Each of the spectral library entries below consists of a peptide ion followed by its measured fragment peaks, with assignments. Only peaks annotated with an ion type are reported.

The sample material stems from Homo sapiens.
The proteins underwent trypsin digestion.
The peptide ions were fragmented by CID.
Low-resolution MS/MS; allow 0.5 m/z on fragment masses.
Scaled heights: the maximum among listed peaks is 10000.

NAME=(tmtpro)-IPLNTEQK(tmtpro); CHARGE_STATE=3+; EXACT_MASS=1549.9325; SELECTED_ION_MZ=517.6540
| MZ | intensity | annotation |
| :-: | :-: | :-: |
| 290.32 | 1744 | y2++ |
| 354.83 | 660 | y3++ |
| 396.52 | 992 | y4-H2O++ |
| 405.40 | 1388 | y4++ |
| 413.37 | 2532 | b5-H2O++ |
| 418.39 | 2659 | b1 |
| 419.39 | 278 | b1 isotope |
| 422.46 | 2747 | b5++ |
| 451.42 | 5728 | y1 |
| 452.39 | 880 | y1 isotope |
| 462.46 | 438 | y5++ |
| 477.94 | 10000 | b6-H2O++ |
| 486.89 | 3921 | b6++ |
| 511.76 | 5176 | p-H2O+++ |
| 542.00 | 2693 | b7-H2O++ |
| 550.72 | 1038 | b7++ |
| 567.62 | 468 | y7++ |
| 579.46 | 8081 | y2 |
| 580.45 | 1265 | y2 isotope |
| 628.48 | 925 | b3 |
| 708.49 | 538 | y3 |
| 742.56 | 1592 | b4 |
| 743.58 | 374 | b4 isotope |
| 843.62 | 556 | b5 |
| 844.55 | 115 | b5 isotope |
| 972.66 | 1021 | b6 |
| 973.67 | 250 | b6 isotope |
Estimated probability: 0.99